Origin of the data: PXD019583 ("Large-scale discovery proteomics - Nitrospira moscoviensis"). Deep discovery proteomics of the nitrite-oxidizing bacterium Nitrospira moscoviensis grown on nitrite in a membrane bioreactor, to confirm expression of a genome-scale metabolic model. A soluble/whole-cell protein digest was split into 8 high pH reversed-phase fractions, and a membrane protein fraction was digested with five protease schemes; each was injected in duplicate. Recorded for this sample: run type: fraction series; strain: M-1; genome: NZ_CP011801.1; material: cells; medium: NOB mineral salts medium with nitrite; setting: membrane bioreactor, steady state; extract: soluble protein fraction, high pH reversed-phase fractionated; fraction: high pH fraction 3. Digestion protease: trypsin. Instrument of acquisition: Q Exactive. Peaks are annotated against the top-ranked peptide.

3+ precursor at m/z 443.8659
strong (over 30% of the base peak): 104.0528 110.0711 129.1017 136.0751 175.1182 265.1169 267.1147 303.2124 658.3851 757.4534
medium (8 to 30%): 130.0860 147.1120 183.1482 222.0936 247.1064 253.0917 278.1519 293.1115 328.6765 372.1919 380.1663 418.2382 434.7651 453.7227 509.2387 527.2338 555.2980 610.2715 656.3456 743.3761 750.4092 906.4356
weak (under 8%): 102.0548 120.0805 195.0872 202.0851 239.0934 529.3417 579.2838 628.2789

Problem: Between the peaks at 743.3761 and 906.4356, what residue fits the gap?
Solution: That is a gap of 163.0595, so it matches tyrosine (Y) (residue mass 163.0633).

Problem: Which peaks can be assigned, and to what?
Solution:
  102.0548 immonium E
  104.0528 immonium M
  110.0711 immonium H
  136.0751 immonium Y
  175.1182 y1
  253.0917 int(HD)
  265.1169 int(YE-CO)
  267.1147 a2
  278.1519 y4++
  293.1115 int(YE)
  303.2124 y2
  328.6765 y5++
  372.1919 y6++
  418.2382 y3
  453.7227 y7++
  509.2387 y8-H2O++
  555.2980 y4
  656.3456 y5
  743.3761 y6
  906.4356 y7

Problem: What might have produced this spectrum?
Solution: MYEYSTHDKR, probability 99%
Apparently also in the isolation window: HGGQFTIK, charge 2, m/z 444.24; its peaks: y1 147.1120, b2 195.0872, b4 380.1663, b5 527.2338, b6 628.2789, y7 750.4092